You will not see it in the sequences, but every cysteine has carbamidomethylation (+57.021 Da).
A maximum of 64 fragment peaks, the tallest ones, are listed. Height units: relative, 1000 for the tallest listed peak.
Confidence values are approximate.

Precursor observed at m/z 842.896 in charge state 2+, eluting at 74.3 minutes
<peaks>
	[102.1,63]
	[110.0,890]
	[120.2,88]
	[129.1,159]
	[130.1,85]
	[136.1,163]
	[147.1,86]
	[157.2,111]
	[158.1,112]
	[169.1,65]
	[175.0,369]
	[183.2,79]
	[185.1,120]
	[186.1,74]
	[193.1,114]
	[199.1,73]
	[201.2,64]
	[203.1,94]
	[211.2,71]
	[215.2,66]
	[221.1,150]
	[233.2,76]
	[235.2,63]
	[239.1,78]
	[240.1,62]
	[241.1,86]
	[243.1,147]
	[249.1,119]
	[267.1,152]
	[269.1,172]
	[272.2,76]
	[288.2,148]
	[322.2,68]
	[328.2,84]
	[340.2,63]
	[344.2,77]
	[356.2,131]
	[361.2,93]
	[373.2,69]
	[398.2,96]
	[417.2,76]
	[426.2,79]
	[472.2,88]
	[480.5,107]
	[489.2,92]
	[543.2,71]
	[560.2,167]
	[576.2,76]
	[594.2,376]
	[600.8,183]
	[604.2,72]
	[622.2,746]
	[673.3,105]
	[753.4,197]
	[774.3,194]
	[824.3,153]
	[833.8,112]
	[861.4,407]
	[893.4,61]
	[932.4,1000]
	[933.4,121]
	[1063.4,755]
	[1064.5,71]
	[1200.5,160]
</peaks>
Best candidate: [Glu->pyro-Glu]-EMLEHMASTLAQGER, likely
Measured neutral mass: 1683.777 Da
Peak assignments: 110.0 -> H immonium, 158.1 -> y1-NH3, 175.0 -> y1, 243.1 -> b2, 328.2 -> a3, 344.2 -> y3-NH3, 356.2 -> b3, 361.2 -> y3, 472.2 -> y4-NH3, 489.2 -> y4, 543.2 -> y5-NH3, 560.2 -> y5, 594.2 -> a5, 600.8 -> y11++, 604.2 -> b5-H2O, 622.2 -> b5, 673.3 -> y6, 753.4 -> b6, 774.3 -> y7, 824.3 -> b7, 833.8 -> prec-H2O++, 861.4 -> y8, 893.4 -> b8-H2O, 932.4 -> y9, 933.4 -> y9 M+1, 1063.4 -> y10, 1064.5 -> y10 M+1, 1200.5 -> y11

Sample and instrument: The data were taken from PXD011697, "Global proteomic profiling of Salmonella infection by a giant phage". This one is from Salmonella phage SPN3US. Sample details: material: cells; medium: M9CA medium with glucose. enzyme=trypsin. Acquired on Orbitrap Fusion Lumos. Low-resolution MS/MS; allow 0.5 m/z on fragment masses.